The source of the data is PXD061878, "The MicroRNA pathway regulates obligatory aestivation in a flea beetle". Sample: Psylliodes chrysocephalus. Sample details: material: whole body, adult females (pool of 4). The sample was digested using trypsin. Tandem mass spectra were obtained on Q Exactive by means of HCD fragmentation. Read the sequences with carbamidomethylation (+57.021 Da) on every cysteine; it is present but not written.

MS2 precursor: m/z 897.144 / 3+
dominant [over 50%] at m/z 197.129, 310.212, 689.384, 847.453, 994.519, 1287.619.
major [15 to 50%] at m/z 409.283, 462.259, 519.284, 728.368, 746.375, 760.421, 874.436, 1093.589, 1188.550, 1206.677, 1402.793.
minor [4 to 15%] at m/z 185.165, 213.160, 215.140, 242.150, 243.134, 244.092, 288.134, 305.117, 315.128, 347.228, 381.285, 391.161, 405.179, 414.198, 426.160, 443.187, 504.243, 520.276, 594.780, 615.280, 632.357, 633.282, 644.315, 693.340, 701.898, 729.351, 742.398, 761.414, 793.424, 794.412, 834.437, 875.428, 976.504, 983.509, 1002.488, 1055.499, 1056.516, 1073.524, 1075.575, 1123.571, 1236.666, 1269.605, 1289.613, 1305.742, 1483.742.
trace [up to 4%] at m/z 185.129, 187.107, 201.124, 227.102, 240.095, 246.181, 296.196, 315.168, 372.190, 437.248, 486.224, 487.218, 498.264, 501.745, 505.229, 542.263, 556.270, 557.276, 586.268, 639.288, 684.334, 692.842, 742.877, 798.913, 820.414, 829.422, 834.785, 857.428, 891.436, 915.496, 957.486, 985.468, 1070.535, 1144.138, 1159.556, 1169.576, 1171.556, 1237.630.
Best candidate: ELFDQLQQADVPVLVFSAGLGDTVK (confidence 99%)
Modifications: none; Chemical formula: C122H193N29O39; Bond coverage: 21 of 24; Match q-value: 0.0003; Measured neutral mass: 2688.410 Da
Ion assignments: 185.165 (int(VL-28)) | 197.129 (int(VP)) | 201.124 (int(TV)) | 213.160 (int(VL)) | 215.140 (a2) | 242.150 (int(QL)) | 243.134 (b2) | 244.092 (int(DQ)) | 246.181 (y2) | 296.196 (int(VPV)) | 310.212 (int(PVL)) | 315.128 (int(QAD)) | 347.228 (y3) | 372.190 (b3-18) | 391.161 (int(FDQ)) | 409.283 (int(VPVL)) | 414.198 (int(QADV)) | 443.187 (int(QQAD)) | 462.259 (y4) | 487.218 (b4-18) | 498.264 (int(QLQQ)) | 504.243 (int(LFDQ)) | 505.229 (b4) | 519.284 (y5) | 615.280 (b5-18) | 632.357 (y6) | 633.282 (b5) | 689.384 (y7) | 701.898 (y14^2) | 728.368 (b6-18) | 729.351 (b6-17) | 746.375 (b6) | 760.421 (y8) | 847.453 (y9) | 874.436 (b7) | 976.504 (y10-18) | 985.468 (b8-17) | 994.519 (y10) | 1002.488 (b8) | 1073.524 (b9) | 1075.575 (y11-18) | 1093.589 (y11) | 1188.550 (b10) | 1206.677 (y12) | 1269.605 (b11-18) | 1287.619 (b11) | 1305.742 (y13) | 1402.793 (y14) | 1483.742 (b13)